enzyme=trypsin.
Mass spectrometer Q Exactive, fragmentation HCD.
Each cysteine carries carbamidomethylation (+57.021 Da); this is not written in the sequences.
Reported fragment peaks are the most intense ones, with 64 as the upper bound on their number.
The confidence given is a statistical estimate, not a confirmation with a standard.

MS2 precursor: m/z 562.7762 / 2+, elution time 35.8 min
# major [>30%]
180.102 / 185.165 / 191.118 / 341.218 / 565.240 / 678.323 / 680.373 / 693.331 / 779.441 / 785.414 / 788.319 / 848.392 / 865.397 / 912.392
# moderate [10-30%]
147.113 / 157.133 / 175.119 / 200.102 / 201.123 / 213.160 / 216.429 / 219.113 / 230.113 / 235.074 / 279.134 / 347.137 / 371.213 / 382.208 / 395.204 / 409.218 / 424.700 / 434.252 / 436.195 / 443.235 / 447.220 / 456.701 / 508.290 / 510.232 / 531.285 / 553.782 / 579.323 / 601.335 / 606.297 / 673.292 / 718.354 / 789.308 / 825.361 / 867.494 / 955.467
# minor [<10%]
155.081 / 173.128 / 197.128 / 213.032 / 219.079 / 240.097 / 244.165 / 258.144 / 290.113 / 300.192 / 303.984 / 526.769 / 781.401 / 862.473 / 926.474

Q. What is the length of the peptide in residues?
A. 9 residues in total.

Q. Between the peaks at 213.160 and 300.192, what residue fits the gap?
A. Here the gap is 87.032, a match for serine (S) with its residue mass of 87.032.

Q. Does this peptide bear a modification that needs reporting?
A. Affirmative: oxidation on M4.

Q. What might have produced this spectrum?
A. {"VLSM(ox)LETCR": 0.99}

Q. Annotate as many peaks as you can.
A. 912.392 is y7 | 185.165 is a2 | 848.392 is y7-CH4SO | 678.323 is y5 | 565.240 is y4 | 213.160 is b2 | 436.195 is y3 | 175.119 is y1 | 825.361 is y6 | 456.701 is y7++ | 424.700 is y7-CH4SO++ | 300.192 is b3
Apparently also in the isolation window: DGYDYDGYR [z=2] - 395.204 is y3 | 510.232 is y4 | 673.292 is y5 | 788.319 is y6